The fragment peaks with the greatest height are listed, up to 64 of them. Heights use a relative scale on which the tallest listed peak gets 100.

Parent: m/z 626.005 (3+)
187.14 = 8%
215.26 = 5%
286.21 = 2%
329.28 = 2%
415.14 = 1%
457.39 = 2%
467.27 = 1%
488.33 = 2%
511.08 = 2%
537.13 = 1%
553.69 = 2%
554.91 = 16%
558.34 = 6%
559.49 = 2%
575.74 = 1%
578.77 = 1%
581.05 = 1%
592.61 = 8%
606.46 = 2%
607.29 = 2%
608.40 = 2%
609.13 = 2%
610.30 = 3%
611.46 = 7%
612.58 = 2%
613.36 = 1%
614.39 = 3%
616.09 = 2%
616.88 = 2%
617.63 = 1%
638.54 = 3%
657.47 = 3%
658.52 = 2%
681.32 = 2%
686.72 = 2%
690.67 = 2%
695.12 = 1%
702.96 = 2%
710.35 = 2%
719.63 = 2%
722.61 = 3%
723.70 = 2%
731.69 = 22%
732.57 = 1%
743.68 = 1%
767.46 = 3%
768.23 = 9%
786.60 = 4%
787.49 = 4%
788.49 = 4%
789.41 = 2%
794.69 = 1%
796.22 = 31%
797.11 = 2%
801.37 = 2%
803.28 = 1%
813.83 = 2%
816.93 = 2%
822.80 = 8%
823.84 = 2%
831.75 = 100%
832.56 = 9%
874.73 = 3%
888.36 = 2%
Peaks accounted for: {"y5": 558.34, "y6 +V": 657.47, "y7 +E": 786.60, "y9^2+ +SF": 511.08, "y11^2+ +RV": 638.54, "y13^2+ +GE": 731.69, "y14^2+ +E": 796.22, "y15^2+ +A": 831.75, "y15^3+": 554.91, "b2 +TL": 215.26, "b3 +A": 286.21, "b11^2+": 610.30, "b14^2+ +VTR": 788.49, "a2": 187.14, "y5 13C": 559.49}
Best hit: TLAEGERVSFEVTRGPK
P(correct): 0.99
PTMs: none; Chemical formula: C81H134N24O27; Monoisotopic mass: 1874.9850 Da; Explained intensity: 63%; Cleavages seen: 9 of 16; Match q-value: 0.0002; Source protein: Cold-shock protein (BAE27_08715, A0A1E7YSM7); Species: Acidithiobacillus caldus; Residues the ladder does not order: T1-L2, G5-E6, R7-V8, S9-F10, T13-R14, G15-K17

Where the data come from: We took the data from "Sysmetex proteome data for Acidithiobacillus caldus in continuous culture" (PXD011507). Taxonomy: Acidithiobacillus caldus. Reference proteome of the acidophilic sulfur-oxidising bacterium Acidithiobacillus caldus grown axenically in continuous culture, part of a biomining project studying planktonic and biofilm cells of single and mixed acidophile cultures on chalcopyrite. The protease used was trypsin. The peptide ions were fragmented by CID; the mass spectrometer was LTQ Orbitrap Elite. Fragment masses are of low resolution, good to about 0.5 m/z.